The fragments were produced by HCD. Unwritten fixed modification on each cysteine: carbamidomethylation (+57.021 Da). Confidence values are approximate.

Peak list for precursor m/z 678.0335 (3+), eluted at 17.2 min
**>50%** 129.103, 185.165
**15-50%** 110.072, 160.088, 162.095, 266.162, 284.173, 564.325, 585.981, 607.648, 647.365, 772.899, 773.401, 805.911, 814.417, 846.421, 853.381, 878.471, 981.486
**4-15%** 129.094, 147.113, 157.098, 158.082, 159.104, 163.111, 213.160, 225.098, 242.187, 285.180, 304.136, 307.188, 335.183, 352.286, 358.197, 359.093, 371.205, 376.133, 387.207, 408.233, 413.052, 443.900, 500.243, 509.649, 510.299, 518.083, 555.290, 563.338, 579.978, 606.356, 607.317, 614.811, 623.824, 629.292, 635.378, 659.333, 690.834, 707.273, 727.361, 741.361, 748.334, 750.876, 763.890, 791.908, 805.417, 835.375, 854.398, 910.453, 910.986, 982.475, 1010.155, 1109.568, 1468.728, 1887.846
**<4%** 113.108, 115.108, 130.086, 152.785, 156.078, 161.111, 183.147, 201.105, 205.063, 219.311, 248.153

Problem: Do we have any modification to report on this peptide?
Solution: Yes, the peptide bears oxidation on M4.

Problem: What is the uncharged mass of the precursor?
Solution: Multiplying (m/z − 1.00728) by 3 gives a neutral mass of 2031.079 Da.

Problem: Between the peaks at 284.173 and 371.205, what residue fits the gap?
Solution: With a residue mass of 87.032, serine (S) matches the gap of 87.032.

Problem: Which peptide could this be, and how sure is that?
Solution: VIKM(+15.99)GVAAHKKSHEESHK (0.99)

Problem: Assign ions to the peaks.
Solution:
110.072,imm(H)
129.103,y1-H2O
130.086,y1-NH3
147.113,y1
185.165,a2
213.160,b2
266.162,y2-H2O
284.173,y2
304.136,internal-M(+15.99)GV
371.205,y3
408.233,internal-AAHK
500.243,y4
555.290,y9^2
607.317,y16^3
607.648,y16^3 13C
614.811,y10-H2O^2
623.824,y10^2
629.292,y5
659.333,y11^2
748.334,y6-H2O
763.890,y14-H2O^2
772.899,y14^2
773.401,y14^2 13C
814.417,y15-CH4SO^2
835.375,y7-H2O
846.421,y15^2
853.381,y7
981.486,y8
1109.568,y9